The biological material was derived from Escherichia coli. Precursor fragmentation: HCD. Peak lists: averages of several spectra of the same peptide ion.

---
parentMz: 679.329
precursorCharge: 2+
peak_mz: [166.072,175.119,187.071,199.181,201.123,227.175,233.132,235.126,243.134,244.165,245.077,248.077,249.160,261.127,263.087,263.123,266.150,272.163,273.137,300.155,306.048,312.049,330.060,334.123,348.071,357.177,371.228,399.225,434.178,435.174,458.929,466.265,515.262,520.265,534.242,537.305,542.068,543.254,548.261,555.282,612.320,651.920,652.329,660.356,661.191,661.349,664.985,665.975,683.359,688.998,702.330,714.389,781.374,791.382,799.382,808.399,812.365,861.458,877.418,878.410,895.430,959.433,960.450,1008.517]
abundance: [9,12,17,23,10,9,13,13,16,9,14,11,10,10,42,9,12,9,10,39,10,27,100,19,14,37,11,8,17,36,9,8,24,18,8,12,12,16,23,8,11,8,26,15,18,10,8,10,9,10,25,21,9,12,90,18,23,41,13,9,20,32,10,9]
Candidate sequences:
- ADLVFGSNS(ph)VLR [0.50]
- ADLVFGS(ph)NSVLR [0.35]
Positional isomers that this scan does not fully resolve.
Protein: Catalase-peroxidase (katG, P13029)
Residues: 680-691
Species: Escherichia coli
Peaks accounted for for the leading candidate: y_1 at 175.12, b_2 at 187.07, a_3 at 272.16, b_3 at 300.16, a_4 at 371.23, b_4 at 399.23, y_10-H3PO4(2+) at 537.31, y_7-H3PO4 at 714.39, y_7 at 812.37, y_8-H3PO4 at 861.46, y_8 at 959.43, y_8 iso1 at 960.45